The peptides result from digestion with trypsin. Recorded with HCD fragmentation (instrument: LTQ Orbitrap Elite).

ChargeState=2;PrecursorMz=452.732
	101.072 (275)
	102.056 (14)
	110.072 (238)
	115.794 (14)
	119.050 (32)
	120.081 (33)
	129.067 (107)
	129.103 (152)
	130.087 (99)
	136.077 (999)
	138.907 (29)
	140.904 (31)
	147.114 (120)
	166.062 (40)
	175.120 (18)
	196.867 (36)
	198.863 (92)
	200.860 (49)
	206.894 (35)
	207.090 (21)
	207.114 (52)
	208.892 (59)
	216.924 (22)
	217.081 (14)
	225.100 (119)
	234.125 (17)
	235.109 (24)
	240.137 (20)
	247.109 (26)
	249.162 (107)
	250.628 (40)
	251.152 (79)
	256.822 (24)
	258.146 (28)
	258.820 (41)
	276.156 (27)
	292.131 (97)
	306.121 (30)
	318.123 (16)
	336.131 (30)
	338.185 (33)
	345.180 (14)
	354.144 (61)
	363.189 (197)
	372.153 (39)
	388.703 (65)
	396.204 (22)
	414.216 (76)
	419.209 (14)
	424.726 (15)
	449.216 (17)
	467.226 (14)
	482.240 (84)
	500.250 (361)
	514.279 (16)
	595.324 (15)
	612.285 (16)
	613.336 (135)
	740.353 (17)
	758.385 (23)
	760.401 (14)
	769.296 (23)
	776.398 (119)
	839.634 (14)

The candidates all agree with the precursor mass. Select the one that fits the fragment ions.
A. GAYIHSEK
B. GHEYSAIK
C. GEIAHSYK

The answer is A. The number of matched b and y ions is 10 for A, 1 for B and 1 for C.

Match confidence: 0.99
Fragment ions: {"y1": 147.11, "y2": 276.16, "y3": 363.19, "y4": 500.25, "y4 2+": 250.63, "y5": 613.34, "y6": 776.40, "y6 2+": 388.70, "b2": 129.07, "b3": 292.13, "y1-H2O": 129.10, "y1-NH3": 130.09, "y2-H2O": 258.15, "y3-H2O": 345.18, "y4-H2O": 482.24, "y5-H2O": 595.32, "y6-H2O": 758.39, "a2": 101.07, "internal HS-H2O": 207.09, "internal AY-CO": 207.11, "internal HS": 225.10, "internal AY": 235.11, "internal IH": 251.15, "internal HSE-H2O": 336.13, "internal IHS": 338.19, "internal HSE": 354.14, "internal YIH": 414.22, "internal IHSE": 467.23, "imm(E)": 102.06, "imm(H)": 110.07, "imm(Y)": 136.08}